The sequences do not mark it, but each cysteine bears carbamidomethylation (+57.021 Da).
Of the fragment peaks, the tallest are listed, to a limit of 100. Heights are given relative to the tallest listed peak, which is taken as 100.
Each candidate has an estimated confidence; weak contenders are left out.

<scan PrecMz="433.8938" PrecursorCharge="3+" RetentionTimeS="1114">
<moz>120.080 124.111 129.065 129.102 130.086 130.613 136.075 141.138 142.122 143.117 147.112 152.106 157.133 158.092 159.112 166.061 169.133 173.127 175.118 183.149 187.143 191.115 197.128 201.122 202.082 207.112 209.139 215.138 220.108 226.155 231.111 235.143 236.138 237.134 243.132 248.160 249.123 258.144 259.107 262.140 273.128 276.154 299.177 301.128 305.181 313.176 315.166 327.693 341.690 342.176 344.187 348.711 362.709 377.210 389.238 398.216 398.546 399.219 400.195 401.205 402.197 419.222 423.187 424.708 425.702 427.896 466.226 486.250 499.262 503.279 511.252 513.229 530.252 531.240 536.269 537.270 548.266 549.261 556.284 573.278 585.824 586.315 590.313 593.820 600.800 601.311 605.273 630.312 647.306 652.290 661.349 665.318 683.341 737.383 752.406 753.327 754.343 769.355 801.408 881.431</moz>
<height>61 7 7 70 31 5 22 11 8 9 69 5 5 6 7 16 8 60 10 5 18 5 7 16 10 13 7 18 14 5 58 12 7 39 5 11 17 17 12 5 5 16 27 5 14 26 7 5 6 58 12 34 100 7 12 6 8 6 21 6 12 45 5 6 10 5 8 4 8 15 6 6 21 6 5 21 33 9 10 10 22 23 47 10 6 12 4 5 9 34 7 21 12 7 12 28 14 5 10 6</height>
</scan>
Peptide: VHYVGT[-18.0106]LENGTK 90%
PTMs: dehydration on T6 | Elemental formula: C58H90N16O18 | Matched intensity: 28% | Backbone bonds with an ion: 11 of 11 | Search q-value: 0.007 | Organism: Caenorhabditis elegans | Residues the ladder does not order: none
Fragment annotation:
| m/z | ion |
|---|---|
| 129.10 | y(1)-H2O+ |
| 147.11 | y(1)+ |
| 419.22 | y(4)+ |
| 237.13 | b(2)+ |
| 548.27 | y(5)+ |
| 130.09 | y(1)-NH3+ |
| 136.08 | immonium Y |
| 400.20 | b(3)+ |
| 530.25 | y(5)-H2O+ |
| 305.18 | y(3)+ |
| 752.41 | b(7)+ |
| 402.20 | y(4)-NH3+ |
| 248.16 | y(2)+ |
| 556.28 | b(5)+ |
| 801.41 | y(8)+ |
| 499.26 | b(4)+ |
| 209.14 | a(2)+ |
| 661.35 | y(6)+ |
| 401.21 | y(8)++ |
| 600.80 | y(11)++ |
| 531.24 | y(5)-NH3+ |

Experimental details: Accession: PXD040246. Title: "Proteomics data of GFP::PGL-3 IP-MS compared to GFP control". Organism of origin: Caenorhabditis elegans. Recorded for this sample: material: embryos; treatment: heat stress (26 °C); extract: GFP-Trap immunoprecipitation. Proteins were proteolysed with trypsin. Instrument: Orbitrap Exploris 480; fragmentation: HCD.